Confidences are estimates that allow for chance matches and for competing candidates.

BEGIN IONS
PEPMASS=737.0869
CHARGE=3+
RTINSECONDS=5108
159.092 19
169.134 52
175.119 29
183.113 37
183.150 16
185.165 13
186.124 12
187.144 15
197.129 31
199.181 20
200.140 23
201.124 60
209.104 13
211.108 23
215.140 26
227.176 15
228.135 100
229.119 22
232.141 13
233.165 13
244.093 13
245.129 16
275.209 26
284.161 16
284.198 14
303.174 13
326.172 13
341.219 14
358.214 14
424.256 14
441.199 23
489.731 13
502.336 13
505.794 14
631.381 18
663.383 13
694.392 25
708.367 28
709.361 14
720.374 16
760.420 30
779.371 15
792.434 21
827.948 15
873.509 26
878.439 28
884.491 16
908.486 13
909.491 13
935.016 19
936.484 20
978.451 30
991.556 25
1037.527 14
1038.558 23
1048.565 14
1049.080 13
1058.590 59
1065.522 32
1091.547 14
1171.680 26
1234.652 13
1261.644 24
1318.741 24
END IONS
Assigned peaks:
275.209  y2
502.336  y4
631.381  y5
760.420  y6
873.509  y7
1058.590  y9
1171.680  y10
1318.741  y11
792.434  y13^2+
827.948  y14^2+
884.491  y15^2+
935.016  y16^2+
991.556  y17^2+
1048.565  y18^2+
228.135  b2
341.219  b3
1038.558  b9
211.108  b2-NH3
424.256  b4-H2O
200.140  a2
Assignment: LNLTIAHQFIGQLEENIKK (high, 99%)
Elemental formula: C100H165N27O29; Calculated mass: 2208.2267 Da; Intensity explained: 38%; Bonds covered: 14 of 18; Precursor neutral mass: 2208.239 Da

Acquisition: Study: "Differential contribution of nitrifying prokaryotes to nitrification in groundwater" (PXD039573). The study asks how complete ammonia oxidizers (comammox Nitrospira), ammonia-oxidizing bacteria and archaea contribute to nitrification in oligotrophic carbonate-rock groundwater with different ammonium and oxygen levels. Metaproteomics of filtered groundwater biomass from four wells (oxic and oxygen-deficient aquifers) was used to confirm in situ expression of nitrification proteins, alongside qPCR, amplicon, metagenomic and 15N-incubation data. Digestion was done with trypsin. Setup: Q Exactive HF, HCD.